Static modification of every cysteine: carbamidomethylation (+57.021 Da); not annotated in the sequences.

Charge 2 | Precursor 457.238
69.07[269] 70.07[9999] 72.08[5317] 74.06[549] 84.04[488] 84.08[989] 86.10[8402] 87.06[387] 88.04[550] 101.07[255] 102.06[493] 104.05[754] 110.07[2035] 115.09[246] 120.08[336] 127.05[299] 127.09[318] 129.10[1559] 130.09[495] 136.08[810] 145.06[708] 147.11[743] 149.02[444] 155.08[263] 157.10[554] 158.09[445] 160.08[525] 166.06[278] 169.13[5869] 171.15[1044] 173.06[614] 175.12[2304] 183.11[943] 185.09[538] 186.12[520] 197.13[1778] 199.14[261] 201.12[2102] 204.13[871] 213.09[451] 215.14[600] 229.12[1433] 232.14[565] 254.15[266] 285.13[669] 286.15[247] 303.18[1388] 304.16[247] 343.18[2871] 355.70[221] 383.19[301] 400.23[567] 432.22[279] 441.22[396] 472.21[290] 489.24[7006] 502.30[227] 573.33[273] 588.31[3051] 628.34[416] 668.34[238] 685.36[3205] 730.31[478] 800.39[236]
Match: IDPVGEGAR (confidence 0.99)
Mods: none
Elemental formula: C38H64N12O14
Residues whose order the peaks leave open: G7-A8
Assignments: 70.07 -> imm(P), 86.10 -> imm(L/I), 489.24 -> y5, 169.13 -> int. PV-CO, 72.08 -> imm(V), 685.36 -> y7, 588.31 -> y6, 343.18 -> y7++, 175.12 -> y1, 201.12 -> a2, 197.13 -> int. PV, 129.10 -> int. VG-CO, 229.12 -> b2, 303.18 -> y3, 157.10 -> int. VG, 88.04 -> imm(D), 185.09 -> int. DP-CO, 102.06 -> imm(E), 84.04 -> imm(E-H2O), 213.09 -> int. DP, 158.09 -> y1-NH3, 383.19 -> int. PVGE, 472.21 -> y5-NH3, 432.22 -> y4, 254.15 -> int. PVG, 286.15 -> y3-NH3, 800.39 -> y8

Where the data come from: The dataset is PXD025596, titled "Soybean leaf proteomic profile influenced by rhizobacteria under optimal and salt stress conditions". The sample derives from Glycine max. Recorded for this sample: material: leaf; setting: growth chamber, vermiculite; time: 28 days after planting. Proteolysis was carried out with trypsin. Spectra from Q Exactive HF.